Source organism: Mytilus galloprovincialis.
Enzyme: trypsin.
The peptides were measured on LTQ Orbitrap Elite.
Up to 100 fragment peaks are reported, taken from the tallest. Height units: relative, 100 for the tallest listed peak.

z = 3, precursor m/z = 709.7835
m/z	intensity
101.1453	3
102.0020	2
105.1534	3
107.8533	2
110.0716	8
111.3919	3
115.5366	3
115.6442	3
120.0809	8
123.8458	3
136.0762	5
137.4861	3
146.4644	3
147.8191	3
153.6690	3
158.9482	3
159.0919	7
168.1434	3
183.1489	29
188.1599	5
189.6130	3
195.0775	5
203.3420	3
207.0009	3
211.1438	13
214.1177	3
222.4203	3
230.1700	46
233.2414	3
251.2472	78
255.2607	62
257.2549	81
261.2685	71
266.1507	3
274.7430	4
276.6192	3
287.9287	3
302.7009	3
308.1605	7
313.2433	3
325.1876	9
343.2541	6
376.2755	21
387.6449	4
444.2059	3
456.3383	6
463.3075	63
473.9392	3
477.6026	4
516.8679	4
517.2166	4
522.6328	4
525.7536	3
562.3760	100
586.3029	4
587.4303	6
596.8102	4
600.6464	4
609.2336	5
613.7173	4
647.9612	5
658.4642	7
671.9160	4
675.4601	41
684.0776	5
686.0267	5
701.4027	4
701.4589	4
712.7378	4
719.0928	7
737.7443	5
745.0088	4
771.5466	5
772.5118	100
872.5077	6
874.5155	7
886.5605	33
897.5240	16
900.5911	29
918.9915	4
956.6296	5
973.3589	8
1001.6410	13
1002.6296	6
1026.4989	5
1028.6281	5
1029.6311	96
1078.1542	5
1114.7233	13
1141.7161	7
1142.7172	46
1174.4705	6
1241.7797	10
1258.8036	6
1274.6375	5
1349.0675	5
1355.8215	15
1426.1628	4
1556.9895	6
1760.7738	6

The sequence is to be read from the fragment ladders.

The uncharged mass of the precursor at m/z 709.7835 (3+) is 2126.329 Da.

y series (read from the C-terminus; start 19.018, water plus a proton):
y1 376.2755: +357.2577 = K(+229.16)
y2 463.3075: +87.0320 = S
y3 562.3760: +99.0685 = V
y4 675.4601: +113.0841 = L/I
y5 772.5118: +97.0517 = P
y6 886.5605: +114.0487 = N
MH+ - last y ion: 1240.78 = a gap that this step does not resolve

b ions: N-terminus first, starting mass one proton (1.007):
b1 587.4303: +586.4230 = K(+229.16) with the terminal +229.16
b2 658.4642: +71.0339 = A
b3 771.5466: +113.0824 = L/I
b4 900.5911: +129.0445 = E
b5 1029.6311: +129.0400 = E
b6 1142.7172: +113.0861 = L/I
b7 1241.7797: +99.0625 = V
b8 1355.8215: +114.0418 = N

The peptide matched here is (+229.16)-K(+229.16)ALEEIVNPIVSK(+229.16); its mass is calculated as 2126.328 Da. The mass differences alone cannot distinguish L from I.

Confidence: confident, 99%
Explained peaks:
mz,ion
376.2755,y(1)
463.3075,y(2)
562.3760,y(3)
675.4601,y(4)
772.5118,y(5)
886.5605,y(6)
587.4303,b(1)
658.4642,b(2)
771.5466,b(3)
900.5911,b(4)
1029.6311,b(5)
1142.7172,b(6)
1241.7797,b(7)
1355.8215,b(8)
1001.6410,a(5)
1114.7233,a(6)
183.1489,int. PI-CO
211.1438,int. PI
214.1177,int. VN
325.1876,int. NPI
230.1700,cleaved tag